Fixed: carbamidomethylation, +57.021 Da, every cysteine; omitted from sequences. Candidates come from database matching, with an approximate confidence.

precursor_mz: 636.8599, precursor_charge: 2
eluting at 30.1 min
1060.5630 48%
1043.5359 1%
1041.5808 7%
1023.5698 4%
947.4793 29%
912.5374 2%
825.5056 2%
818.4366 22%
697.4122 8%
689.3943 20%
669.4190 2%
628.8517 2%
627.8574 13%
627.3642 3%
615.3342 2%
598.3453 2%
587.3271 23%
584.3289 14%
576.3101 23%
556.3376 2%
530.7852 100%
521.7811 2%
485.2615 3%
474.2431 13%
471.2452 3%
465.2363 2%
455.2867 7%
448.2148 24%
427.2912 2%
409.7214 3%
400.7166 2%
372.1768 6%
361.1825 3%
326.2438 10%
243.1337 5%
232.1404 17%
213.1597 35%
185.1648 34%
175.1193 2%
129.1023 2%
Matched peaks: 175.12 [y1]; 232.14 [y2]; 361.18 [y3]; 448.21 [y4]; 576.31 [y5]; 689.39 [y6]; 818.44 [y7]; 409.72 [y7²⁺]; 947.48 [y8]; 474.24 [y8²⁺]; 1060.56 [y9]; 530.79 [y9²⁺]; 587.33 [y10²⁺]; 213.16 [b2]; 326.24 [b3]; 455.29 [b4]; 584.33 [b5]; 697.41 [b6]; 825.51 [b7]; 912.54 [b8]; 1041.58 [b9]; 400.72 [y7-H2O²⁺]; 465.24 [y8-H2O²⁺]; 1043.54 [y9-NH3]; 521.78 [y9-H2O²⁺]; 1023.57 [b9-H2O]; 185.16 [a2]; 427.29 [a4]; 556.34 [a5]; 669.42 [a6]; 627.86 [precursor-H2O²⁺]; 243.13 [int. LE]; 372.18 [int. LEE]; 485.26 [int. ILEE]
Ranking:
#1 VILEELKSEGR (prob. 99%)
Theoretical neutral mass: 1271.7085 Da; Precursor error: -2.6 ppm; Precursor neutral mass: 1271.705 Da

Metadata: Sample conditions: run type: standard. Acquired with HCD fragmentation. No biological sample was used; the peptides were synthesised.